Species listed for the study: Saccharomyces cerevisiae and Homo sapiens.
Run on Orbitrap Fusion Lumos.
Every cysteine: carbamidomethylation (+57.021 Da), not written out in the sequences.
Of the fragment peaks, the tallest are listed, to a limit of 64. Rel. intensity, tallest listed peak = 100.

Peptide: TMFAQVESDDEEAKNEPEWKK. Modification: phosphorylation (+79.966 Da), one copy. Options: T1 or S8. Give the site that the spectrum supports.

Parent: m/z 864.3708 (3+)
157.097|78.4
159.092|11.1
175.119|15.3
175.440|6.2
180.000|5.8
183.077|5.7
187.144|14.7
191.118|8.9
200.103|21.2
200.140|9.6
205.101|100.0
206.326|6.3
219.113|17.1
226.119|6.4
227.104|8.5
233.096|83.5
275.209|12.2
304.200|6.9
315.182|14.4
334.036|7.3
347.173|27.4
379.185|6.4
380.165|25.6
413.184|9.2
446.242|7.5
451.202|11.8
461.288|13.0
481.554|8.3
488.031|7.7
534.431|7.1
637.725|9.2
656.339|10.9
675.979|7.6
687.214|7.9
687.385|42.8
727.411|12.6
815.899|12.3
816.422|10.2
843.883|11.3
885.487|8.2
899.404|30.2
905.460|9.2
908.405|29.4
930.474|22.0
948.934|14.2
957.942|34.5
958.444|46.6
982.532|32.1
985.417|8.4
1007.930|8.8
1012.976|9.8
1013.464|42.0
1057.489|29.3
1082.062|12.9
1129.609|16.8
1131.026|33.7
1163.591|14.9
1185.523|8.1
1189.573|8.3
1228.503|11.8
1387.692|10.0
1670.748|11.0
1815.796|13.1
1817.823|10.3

TMFAQVES[Phospho]DDEEAKNEPEWKK, with S8 as the site. The signal assigned to b2 at 233.096, b3 at 380.165 and b4 at 451.202 is compatible with S8 and not with T1.

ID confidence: confident, 99%
Identified fragments:
ion	m/z
imm(W)	159.092
internal FA-CO	191.118
internal AQ	200.103
internal AK	200.140
a2	205.101
internal FA	219.113
internal EP	227.104
b2	233.096
y2	275.209
internal WK	315.182
internal FAQ	347.173
b3	380.165
internal PEW	413.184
internal FAQV	446.242
b4	451.202
y3	461.288
y5	687.385
y6	816.422
y14-H3PO4++	843.883
y15-H3PO4++	908.405
y7	930.474
y16-H3PO4++	957.942
y16-H3PO4++ M+1	958.444
y18-H3PO4++	1057.489
y9	1129.609
y19-H3PO4++	1131.026
y11	1387.692
y15-H3PO4	1815.796